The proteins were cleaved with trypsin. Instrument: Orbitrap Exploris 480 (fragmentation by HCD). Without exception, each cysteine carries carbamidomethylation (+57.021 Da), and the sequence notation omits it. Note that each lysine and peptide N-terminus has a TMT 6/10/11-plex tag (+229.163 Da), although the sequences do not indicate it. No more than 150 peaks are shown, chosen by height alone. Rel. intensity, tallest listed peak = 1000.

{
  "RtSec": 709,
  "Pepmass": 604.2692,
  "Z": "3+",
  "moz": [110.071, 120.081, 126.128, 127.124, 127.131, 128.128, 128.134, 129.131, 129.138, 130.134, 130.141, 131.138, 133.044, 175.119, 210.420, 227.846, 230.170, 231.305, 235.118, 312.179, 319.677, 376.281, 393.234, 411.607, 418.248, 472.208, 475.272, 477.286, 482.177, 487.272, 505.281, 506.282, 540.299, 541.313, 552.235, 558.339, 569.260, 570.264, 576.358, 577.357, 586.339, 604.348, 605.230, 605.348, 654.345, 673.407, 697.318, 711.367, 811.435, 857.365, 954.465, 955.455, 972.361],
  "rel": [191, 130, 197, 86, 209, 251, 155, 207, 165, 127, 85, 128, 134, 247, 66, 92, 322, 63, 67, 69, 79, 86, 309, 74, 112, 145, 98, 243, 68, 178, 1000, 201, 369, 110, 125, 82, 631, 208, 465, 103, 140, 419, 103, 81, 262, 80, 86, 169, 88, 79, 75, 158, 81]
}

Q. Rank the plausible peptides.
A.
1) YFNGQDCQPCHR, 99%

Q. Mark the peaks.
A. 569.260 y4 | 540.299 b2 | 230.170 tag ion | 393.234 b1 | 654.345 b3 | 128.128 reporter | 175.119 y1 | 127.131 reporter | 570.264 y4 13C | 129.131 reporter | 126.128 reporter | 110.071 imm. H | 711.367 b4 | 129.138 reporter | 128.134 reporter | 472.208 y3 | 133.044 imm. C(cam) | 120.081 imm. F | 131.138 reporter | 130.134 reporter | 552.235 y4-NH3 | 127.124 reporter | 697.318 y5 | 130.141 reporter | 312.179 y2

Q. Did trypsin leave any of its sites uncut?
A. No missed sites.

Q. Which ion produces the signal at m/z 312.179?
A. Peak m/z 312.179 -> y2: the last 2 residues (HR), charge 1+.